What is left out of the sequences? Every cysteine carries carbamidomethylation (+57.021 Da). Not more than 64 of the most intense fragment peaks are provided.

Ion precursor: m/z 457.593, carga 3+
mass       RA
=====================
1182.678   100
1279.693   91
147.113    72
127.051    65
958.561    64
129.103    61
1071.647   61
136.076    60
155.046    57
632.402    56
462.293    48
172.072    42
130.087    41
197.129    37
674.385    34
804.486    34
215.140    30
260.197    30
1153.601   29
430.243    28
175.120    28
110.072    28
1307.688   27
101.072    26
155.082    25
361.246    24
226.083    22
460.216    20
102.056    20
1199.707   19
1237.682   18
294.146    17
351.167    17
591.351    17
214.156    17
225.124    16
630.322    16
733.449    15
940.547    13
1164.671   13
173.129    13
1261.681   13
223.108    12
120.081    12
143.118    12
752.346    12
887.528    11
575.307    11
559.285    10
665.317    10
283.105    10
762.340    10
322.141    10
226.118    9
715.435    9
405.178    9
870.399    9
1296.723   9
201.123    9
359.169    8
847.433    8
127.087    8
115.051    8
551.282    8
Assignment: no peptide assigned
Neutral mass: 1369.757 Da

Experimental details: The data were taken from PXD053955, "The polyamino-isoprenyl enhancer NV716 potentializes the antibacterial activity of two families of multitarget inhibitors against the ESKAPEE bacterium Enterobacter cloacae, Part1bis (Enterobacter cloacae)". The sample analysed here came from Enterobacter cloacae. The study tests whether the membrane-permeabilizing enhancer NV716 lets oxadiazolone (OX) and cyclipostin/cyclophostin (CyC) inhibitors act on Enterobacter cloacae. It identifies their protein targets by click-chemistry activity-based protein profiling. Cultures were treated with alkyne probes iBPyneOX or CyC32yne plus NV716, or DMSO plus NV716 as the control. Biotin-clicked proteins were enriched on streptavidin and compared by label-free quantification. Recorded for this sample: strain: ATCC 23355; material: cell lysate; extract: streptavidin enrichment of click-labelled proteins. The digestion used trypsin. Data acquired on Q Exactive Plus. Charge deconvolution was applied to those fragments whose charge was readable.